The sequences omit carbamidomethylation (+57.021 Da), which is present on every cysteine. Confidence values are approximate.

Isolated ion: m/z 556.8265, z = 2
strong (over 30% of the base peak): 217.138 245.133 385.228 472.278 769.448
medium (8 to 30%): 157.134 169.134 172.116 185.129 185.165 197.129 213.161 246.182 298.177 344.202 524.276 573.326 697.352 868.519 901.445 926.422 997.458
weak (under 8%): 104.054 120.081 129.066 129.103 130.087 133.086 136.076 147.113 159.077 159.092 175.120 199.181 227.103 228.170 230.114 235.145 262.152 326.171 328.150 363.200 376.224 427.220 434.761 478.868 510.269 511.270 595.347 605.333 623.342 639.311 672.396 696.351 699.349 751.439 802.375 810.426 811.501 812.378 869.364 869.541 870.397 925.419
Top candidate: MLVPVTPEVK
Certainty: 0.99
PTMs: none
Formula: C51H89N11O14S
Monoisotopic mass: 1111.6311 Da
Explained intensity: 72%
Backbone bonds with an ion: 7 of 9
Protein: High mobility group nucleosome-binding domain-containing protein 5 (HMGN5, P82970)
Species: Homo sapiens
Residues the ladder does not order: M1-L2, P7-E8
Fragment matches: y1 (147.113), y2 (246.182), y4 (472.278), y5 (573.326), y6 (672.396), y7 (769.448), y7++ (385.228), y8 (868.519), y8++ (434.761), b2 (245.133), b3 (344.202), y1-H2O (129.103), y1-NH3 (130.087), y2-H2O (228.170), y7-H2O (751.439), y7-H2O++ (376.224), a2 (217.138), int(VP-CO) (169.134), int(LV-CO) (185.165), int(VP) (197.129), int(LV) (213.161), int(PE) (227.103), int(PVT) (298.177), int(PEV) (326.171), int(TPE) (328.150), int(VTPE) (427.220), int(PVTPE) (524.276), int(PVTPEV) (623.342), Imm-M (104.054)

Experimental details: Species sampled: Homo sapiens. Recorded for this sample: material: colorectal tissue, microdissected cells (FFPE); clinical group: cancer. The fragments were produced by HCD.